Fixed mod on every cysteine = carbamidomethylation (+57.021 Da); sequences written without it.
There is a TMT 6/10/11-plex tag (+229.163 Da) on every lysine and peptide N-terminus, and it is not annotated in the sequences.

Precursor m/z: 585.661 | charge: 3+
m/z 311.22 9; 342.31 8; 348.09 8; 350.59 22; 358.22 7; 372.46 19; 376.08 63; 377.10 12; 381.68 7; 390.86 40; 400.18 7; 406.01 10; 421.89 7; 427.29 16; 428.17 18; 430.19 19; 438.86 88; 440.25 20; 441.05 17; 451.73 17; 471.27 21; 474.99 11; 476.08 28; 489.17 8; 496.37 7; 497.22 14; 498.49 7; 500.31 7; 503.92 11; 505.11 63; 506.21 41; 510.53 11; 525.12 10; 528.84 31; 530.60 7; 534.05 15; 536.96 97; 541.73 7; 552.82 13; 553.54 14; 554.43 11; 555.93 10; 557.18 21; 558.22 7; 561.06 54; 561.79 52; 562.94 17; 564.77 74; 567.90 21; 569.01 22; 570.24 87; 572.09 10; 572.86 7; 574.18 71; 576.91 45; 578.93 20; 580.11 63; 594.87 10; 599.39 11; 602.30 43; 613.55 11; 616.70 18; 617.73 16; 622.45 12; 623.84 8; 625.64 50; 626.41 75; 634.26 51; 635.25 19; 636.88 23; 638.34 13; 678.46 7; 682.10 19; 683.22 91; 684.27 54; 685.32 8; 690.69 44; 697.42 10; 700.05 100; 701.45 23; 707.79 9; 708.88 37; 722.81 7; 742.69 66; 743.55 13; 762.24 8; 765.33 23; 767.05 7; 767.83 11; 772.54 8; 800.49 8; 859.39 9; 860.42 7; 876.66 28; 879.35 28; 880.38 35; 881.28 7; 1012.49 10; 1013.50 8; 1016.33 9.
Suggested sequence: GAPDLPVNQEEK
Reliability: confident, 99%
Elemental formula: C71[13C]8H129N17[15N]2O25
Calculated monoisotopic mass: 1753.9616 Da
Share of listed intensity explained: 28%
Cleavages seen: 8 of 11
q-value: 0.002
Protein match: Capping protein inhibiting regulator of actin like (Cracdl, E9Q3M9)
Protein positions: 1049-1060
Observed mass: 1753.961 Da
Residues whose order the peaks leave open: G1-D4
Peak assignments:
376.08: y1+
377.10: y1+ isotope
390.86: b6++
440.25: b7++
497.22: b8++
505.11: y2+
536.96: y7++
561.06: b9++
570.24: b4+
625.64: b10++
634.26: y3+
635.25: y3+ isotope
683.22: b5+
762.24: y4+
879.35: b7+

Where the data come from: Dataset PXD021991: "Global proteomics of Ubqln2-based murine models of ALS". The study's record names Homo sapiens and Mus musculus. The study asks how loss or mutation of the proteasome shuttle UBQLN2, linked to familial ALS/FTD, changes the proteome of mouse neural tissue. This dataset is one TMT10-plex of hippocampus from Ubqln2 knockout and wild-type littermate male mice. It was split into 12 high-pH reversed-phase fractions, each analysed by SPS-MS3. Recorded for this sample: material: hippocampus; tmt channels: Ubqln2 knockout and wild type littermates mixed; method: TMT10-plex SPS-MS3, Orbitrap Fusion; fraction: 9. The peptides result from digestion with trypsin. Ions fragmented via CID. MS2 resolution: low (0.5 m/z tolerance).